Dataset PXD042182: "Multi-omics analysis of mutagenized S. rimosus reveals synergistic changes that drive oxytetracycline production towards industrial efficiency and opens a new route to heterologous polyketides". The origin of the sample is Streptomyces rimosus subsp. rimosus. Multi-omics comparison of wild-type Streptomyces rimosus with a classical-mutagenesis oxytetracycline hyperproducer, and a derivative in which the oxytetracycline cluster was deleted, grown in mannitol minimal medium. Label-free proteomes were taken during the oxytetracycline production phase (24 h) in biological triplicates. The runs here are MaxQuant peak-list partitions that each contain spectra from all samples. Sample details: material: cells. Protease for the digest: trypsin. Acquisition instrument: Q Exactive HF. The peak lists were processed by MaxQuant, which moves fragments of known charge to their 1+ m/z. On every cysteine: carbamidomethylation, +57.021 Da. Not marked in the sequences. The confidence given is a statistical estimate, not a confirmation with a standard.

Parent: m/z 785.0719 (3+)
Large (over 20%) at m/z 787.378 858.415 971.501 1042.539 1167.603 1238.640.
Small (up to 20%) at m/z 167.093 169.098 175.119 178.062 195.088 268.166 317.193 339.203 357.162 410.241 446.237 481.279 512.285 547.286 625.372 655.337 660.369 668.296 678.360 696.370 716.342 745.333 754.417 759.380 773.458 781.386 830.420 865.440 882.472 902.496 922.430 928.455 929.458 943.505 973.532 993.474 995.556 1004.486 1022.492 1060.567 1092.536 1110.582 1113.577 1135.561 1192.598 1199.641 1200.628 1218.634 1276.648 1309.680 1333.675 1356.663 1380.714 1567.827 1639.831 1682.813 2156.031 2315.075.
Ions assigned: 175.119 y1 +R | 317.193 y3 +AA | 446.237 y4 +E | 547.286 y5 +T | 660.369 y6 +I | 773.458 y7 +L | 902.496 y8 +E | 973.532 y9 +A | 1060.567 y10 +S | 1218.634 y12 +GT | 169.098 b2 +AP | 268.166 b3 +V | 339.203 b4 +A | 410.241 b5 +A | 481.279 b6 +A | 696.370 b9 +GGT | 1022.492 b13 | 1192.598 b15 +LG | 1200.628 y12-H2O | 1639.831 y17-H2O | 928.455 y20-NH3^2 | 678.360 b9-H2O | 1004.486 b13-H2O
Peptide: APVAAAGGTPDGGLGTSAELITEAAR - very strong, 99%
Bonds covered: 18 of 25; Protein match: phosphoenolpyruvate--glycerone phosphotransferase (dhaM, A0ABY3ZC83); Neutral mass: 2352.194 Da